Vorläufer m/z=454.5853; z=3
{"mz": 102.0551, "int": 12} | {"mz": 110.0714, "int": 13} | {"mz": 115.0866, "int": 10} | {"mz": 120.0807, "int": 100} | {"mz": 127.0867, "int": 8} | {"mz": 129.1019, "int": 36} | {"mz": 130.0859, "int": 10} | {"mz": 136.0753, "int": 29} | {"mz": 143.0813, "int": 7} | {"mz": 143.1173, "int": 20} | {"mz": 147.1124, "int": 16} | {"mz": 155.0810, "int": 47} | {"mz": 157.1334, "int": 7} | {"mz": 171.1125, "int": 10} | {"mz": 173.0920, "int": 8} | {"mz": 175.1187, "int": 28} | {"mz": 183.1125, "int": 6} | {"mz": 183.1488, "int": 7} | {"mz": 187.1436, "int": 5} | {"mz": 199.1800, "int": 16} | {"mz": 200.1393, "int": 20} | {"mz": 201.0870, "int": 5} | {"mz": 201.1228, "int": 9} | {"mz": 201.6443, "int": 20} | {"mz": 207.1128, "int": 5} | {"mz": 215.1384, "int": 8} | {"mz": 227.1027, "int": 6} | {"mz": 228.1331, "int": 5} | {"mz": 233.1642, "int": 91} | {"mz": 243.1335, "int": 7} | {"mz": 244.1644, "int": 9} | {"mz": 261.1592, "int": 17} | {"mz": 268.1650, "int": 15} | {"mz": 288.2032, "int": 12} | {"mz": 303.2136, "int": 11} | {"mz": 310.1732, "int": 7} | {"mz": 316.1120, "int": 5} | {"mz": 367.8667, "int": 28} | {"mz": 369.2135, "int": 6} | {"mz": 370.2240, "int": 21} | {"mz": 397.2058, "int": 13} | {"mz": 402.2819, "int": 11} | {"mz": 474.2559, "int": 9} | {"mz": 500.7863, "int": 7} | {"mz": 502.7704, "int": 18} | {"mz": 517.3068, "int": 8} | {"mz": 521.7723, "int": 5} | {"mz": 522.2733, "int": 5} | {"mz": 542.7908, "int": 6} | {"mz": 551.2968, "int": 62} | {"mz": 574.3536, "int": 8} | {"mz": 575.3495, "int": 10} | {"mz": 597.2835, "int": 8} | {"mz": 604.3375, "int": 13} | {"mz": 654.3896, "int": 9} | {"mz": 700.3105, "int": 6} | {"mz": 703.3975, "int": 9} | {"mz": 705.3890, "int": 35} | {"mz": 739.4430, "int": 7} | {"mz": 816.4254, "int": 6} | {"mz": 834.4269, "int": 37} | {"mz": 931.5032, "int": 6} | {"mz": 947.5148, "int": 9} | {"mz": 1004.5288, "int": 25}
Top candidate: FIPGIETSDVKR (very strong, 99%)
Modified residues: none
Formula: C61H100N16O19
Mass error: -0.7 ppm
Intensity explained: 65%
Cleavages seen: 10 of 11
Source protein: L-2-hydroxyglutarate dehydrogenase, mitochondrial (100115746, A0A7M7QWV4)
Neutral mass: 1360.734 Da
Fragment ions:
{"mz": 102.0551, "int": 12} immonium E | {"mz": 110.0714, "int": 13} n/a | {"mz": 115.0866, "int": 10} n/a | {"mz": 120.0807, "int": 100} immonium F | {"mz": 127.0867, "int": 8} internal-PG-CO | {"mz": 129.1019, "int": 36} n/a | {"mz": 130.0859, "int": 10} n/a | {"mz": 136.0753, "int": 29} n/a | {"mz": 143.0813, "int": 7} n/a | {"mz": 143.1173, "int": 20} internal-GI-CO | {"mz": 147.1124, "int": 16} n/a | {"mz": 155.0810, "int": 47} internal-PG | {"mz": 157.1334, "int": 7} n/a | {"mz": 171.1125, "int": 10} internal-GI | {"mz": 173.0920, "int": 8} n/a | {"mz": 175.1187, "int": 28} y1 | {"mz": 183.1125, "int": 6} n/a | {"mz": 183.1488, "int": 7} n/a | {"mz": 187.1436, "int": 5} n/a | {"mz": 199.1800, "int": 16} n/a | {"mz": 200.1393, "int": 20} n/a | {"mz": 201.0870, "int": 5} n/a | {"mz": 201.1228, "int": 9} n/a | {"mz": 201.6443, "int": 20} y3²⁺ | {"mz": 207.1128, "int": 5} n/a | {"mz": 215.1384, "int": 8} internal-IE-CO | {"mz": 227.1027, "int": 6} n/a | {"mz": 228.1331, "int": 5} n/a | {"mz": 233.1642, "int": 91} a2 | {"mz": 243.1335, "int": 7} internal-IE | {"mz": 244.1644, "int": 9} n/a | {"mz": 261.1592, "int": 17} b2 | {"mz": 268.1650, "int": 15} internal-IPG | {"mz": 288.2032, "int": 12} n/a | {"mz": 303.2136, "int": 11} y2 | {"mz": 310.1732, "int": 7} n/a | {"mz": 316.1120, "int": 5} n/a | {"mz": 367.8667, "int": 28} y10³⁺ | {"mz": 369.2135, "int": 6} n/a | {"mz": 370.2240, "int": 21} n/a | {"mz": 397.2058, "int": 13} internal-PGIE | {"mz": 402.2819, "int": 11} y3 | {"mz": 474.2559, "int": 9} y8²⁺ | {"mz": 500.7863, "int": 7} n/a | {"mz": 502.7704, "int": 18} y9²⁺ | {"mz": 517.3068, "int": 8} y4 | {"mz": 521.7723, "int": 5} n/a | {"mz": 522.2733, "int": 5} n/a | {"mz": 542.7908, "int": 6} y10-NH3²⁺ | {"mz": 551.2968, "int": 62} y10²⁺ | {"mz": 574.3536, "int": 8} n/a | {"mz": 575.3495, "int": 10} n/a | {"mz": 597.2835, "int": 8} n/a | {"mz": 604.3375, "int": 13} y5 | {"mz": 654.3896, "int": 9} n/a | {"mz": 700.3105, "int": 6} n/a | {"mz": 703.3975, "int": 9} n/a | {"mz": 705.3890, "int": 35} y6 | {"mz": 739.4430, "int": 7} n/a | {"mz": 816.4254, "int": 6} y7-H2O | {"mz": 834.4269, "int": 37} y7 | {"mz": 931.5032, "int": 6} n/a | {"mz": 947.5148, "int": 9} y8 | {"mz": 1004.5288, "int": 25} y9

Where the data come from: Material from Nasonia vitripennis was analysed. Proteolysis was carried out with trypsin. Mass spectrometer used: Q Exactive HF.